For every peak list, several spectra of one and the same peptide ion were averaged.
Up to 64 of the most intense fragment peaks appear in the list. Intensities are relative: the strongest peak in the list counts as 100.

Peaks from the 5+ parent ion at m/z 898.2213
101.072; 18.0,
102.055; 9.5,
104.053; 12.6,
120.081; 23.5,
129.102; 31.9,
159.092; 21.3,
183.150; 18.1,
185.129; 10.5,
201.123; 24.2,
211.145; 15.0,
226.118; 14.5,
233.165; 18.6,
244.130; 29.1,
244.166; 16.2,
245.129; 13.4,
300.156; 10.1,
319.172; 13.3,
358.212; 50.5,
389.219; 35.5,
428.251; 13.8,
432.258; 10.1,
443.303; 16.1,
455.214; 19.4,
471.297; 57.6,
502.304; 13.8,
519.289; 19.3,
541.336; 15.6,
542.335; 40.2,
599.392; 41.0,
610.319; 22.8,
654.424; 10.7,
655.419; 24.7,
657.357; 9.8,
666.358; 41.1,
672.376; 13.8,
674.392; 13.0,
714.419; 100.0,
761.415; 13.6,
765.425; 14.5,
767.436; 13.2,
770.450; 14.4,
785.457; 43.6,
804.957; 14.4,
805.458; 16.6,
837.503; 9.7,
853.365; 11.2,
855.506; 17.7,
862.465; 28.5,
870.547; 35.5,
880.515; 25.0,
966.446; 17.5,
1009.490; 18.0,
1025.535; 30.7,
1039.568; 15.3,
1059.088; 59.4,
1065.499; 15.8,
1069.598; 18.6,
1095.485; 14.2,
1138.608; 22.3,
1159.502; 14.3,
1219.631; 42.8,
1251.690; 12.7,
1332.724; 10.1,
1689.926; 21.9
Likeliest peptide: DLWWHDLVEQASDQHQAEEMN[+0.9840]AEDPLFILYTSGSTGKPK (highly likely, 90%)
PTMs: deamidation on N21
Molecular formula: C199H292N50O67S
Species: Escherichia coli
Residues whose order the peaks leave open: D1-D6, E9-E19, M20-D24, P25-F27, G33-K37, P38-K39
Annotation: y2 244.17 | y7 674.39 | y8 761.42 | y9 862.47 | y10 1025.54 | y11 1138.61 | y12 1251.69 | y15 2+ 804.96 | b6 853.37 | b7 966.45 | b8 1065.50 | b19 2+ 1159.50 | y1-H2O 129.10 | y7-NH3 657.36 | a2 201.12 | int(PLF) 358.21 | int(EDPL) 455.21 | int(PLFI) 471.30 | immonium Q 101.07 | immonium E 102.06 | immonium M 104.05 | immonium F 120.08 | immonium W 159.09 | y15 2+ isotope 805.46

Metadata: The sample derives from Escherichia coli. Fragmentation was carried out by HCD.